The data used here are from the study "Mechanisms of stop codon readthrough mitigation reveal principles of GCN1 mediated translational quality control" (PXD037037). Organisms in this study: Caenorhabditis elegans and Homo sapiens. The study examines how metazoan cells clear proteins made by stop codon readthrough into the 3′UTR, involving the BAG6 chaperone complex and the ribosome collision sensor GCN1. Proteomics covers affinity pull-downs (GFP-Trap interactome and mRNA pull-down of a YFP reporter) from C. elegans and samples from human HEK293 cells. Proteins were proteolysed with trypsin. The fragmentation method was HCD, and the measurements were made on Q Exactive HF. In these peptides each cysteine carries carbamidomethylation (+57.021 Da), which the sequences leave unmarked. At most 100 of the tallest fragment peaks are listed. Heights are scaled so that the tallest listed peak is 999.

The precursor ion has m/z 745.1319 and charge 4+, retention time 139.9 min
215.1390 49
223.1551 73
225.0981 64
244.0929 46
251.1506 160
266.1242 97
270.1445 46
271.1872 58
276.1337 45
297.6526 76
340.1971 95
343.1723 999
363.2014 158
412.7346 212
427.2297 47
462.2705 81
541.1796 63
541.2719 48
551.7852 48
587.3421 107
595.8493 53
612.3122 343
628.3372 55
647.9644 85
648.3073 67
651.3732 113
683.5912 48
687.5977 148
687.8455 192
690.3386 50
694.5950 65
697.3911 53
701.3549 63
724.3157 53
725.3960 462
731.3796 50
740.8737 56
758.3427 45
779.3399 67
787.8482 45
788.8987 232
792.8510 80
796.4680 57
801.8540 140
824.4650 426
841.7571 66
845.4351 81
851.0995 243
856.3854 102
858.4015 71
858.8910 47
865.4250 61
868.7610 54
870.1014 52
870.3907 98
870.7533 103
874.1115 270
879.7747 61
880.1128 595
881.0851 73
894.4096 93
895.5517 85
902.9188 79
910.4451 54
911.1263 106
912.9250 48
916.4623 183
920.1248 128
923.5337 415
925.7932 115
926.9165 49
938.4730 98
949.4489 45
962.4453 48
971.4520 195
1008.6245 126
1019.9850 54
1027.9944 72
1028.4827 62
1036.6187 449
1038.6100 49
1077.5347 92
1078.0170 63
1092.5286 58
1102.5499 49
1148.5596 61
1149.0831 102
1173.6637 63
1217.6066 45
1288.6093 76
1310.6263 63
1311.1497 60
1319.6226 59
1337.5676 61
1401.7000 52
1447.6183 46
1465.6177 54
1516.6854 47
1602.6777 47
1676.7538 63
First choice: RADPTALVVLHQCDLGEYLRNESHLA
ID confidence: 99%
Mods: only the fixed ones
Elemental formula: C128H205N39O41S
Precursor mass error: +3.7 ppm
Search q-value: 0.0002
Protein match: 60S ribosome subunit biogenesis protein NIP7 homolog (C43E11.9, P91154)
Location: 155-180
Species: Caenorhabditis elegans
Measured neutral mass: 2976.498 Da
Matched peaks: 223.16 [internal-LH-CO], 225.10 [internal-SH], 244.09 [internal-NE], 251.15 [internal-LH], 266.12 [internal-HQ], 270.14 [internal-PTA], 297.65 [b6-H2O(2+)], 340.20 [y3], 343.17 [b3], 363.20 [b7(2+)], 412.73 [b8(2+)], 427.23 [y4], 462.27 [b9(2+)], 541.18 [internal-HQCD], 541.27 [b5], 551.79 [y9(2+)], 587.34 [b11(2+)], 612.31 [b6], 647.96 [y16(3+)], 651.37 [b12(2+)], 701.35 [y12(2+)], 725.40 [b7], 731.38 [b13(2+)], 740.87 [parent-NH3(4+)], 788.90 [b14(2+)], 796.47 [a8], 824.47 [b8], 845.44 [b15(2+)], 851.10 [b22(3+)], 865.43 [b16-NH3(2+)], 880.11 [b23(3+)], 894.41 [y15-NH3(2+)], 902.92 [y15(2+)], 923.53 [b9], 925.79 [b24(3+)], 938.47 [b17(2+)], 962.45 [y16-H2O(2+)], 971.45 [y16(2+)], 1008.62 [a10], 1019.99 [b18(2+)], 1027.99 [y17(2+)], 1036.62 [b10], 1077.53 [y18(2+)], 1102.55 [y9], 1173.66 [b11], 1288.61 [y11], 1310.63 [b23-H2O(2+)], 1311.15 [b23-NH3(2+)], 1401.70 [y12], 1676.75 [y14]